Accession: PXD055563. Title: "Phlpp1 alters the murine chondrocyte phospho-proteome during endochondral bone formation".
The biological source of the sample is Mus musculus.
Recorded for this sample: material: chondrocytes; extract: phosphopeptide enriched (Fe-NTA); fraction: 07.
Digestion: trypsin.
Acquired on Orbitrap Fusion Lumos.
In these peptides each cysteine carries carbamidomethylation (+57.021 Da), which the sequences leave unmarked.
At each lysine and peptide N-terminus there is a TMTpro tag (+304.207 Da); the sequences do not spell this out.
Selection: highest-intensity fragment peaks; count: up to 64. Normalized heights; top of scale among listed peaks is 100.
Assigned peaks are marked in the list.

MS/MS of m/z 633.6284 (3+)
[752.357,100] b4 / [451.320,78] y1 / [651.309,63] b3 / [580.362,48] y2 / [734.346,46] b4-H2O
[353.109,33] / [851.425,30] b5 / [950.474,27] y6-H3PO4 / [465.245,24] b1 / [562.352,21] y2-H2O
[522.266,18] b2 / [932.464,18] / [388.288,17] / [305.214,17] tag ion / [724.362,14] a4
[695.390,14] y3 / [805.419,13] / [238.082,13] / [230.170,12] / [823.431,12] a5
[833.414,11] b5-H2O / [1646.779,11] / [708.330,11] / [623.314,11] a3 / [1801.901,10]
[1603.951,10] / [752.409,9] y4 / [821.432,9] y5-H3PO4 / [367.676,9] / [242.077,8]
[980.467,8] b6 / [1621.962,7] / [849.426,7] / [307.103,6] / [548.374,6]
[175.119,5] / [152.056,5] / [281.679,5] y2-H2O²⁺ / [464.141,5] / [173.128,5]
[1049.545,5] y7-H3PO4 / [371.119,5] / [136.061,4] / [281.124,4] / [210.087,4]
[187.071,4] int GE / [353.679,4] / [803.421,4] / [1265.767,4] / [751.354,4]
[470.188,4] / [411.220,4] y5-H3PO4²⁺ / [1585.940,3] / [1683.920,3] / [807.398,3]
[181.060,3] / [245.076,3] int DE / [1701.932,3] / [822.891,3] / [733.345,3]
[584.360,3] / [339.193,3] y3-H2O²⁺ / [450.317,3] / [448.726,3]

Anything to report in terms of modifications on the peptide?
Yes. Reportable: phosphorylation on S7.

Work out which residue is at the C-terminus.
The residue is lysine (K).

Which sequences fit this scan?
CGETVES(ph)GDEK, very strong, 99%